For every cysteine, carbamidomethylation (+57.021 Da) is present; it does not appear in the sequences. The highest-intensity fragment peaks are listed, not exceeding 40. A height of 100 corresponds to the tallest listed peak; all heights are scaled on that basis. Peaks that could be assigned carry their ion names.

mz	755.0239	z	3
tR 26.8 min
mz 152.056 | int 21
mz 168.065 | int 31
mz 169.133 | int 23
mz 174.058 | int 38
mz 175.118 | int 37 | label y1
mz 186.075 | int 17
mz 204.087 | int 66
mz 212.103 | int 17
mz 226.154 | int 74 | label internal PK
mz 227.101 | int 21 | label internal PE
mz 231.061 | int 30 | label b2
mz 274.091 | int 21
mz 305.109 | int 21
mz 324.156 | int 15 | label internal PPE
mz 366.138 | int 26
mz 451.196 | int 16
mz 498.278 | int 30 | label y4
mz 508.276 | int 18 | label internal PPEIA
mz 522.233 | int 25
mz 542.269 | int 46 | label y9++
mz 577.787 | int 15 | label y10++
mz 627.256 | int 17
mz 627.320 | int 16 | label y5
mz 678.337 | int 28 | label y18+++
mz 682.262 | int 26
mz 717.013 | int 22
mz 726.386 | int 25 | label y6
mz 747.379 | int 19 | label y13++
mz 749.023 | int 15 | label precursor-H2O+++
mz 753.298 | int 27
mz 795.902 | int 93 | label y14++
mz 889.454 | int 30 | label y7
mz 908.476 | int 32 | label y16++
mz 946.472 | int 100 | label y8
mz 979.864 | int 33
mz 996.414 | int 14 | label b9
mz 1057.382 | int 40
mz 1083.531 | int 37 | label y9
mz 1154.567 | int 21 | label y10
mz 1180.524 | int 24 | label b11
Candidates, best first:
1) DDGCPKPPEIAHGYVEHSVR - high
PTMs: only the fixed ones
Chemical formula: C97H147N29O32S
Explained intensity: 60%
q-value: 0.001
Observed mass: 2262.050 Da
Order not fixed by the main ion series: G3-C4, P5-K6, P8-E9, H17-V19

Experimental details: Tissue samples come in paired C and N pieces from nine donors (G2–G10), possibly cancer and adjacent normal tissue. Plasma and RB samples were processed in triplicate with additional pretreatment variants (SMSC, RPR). The digest was prepared with trypsin. Dissociation method: HCD.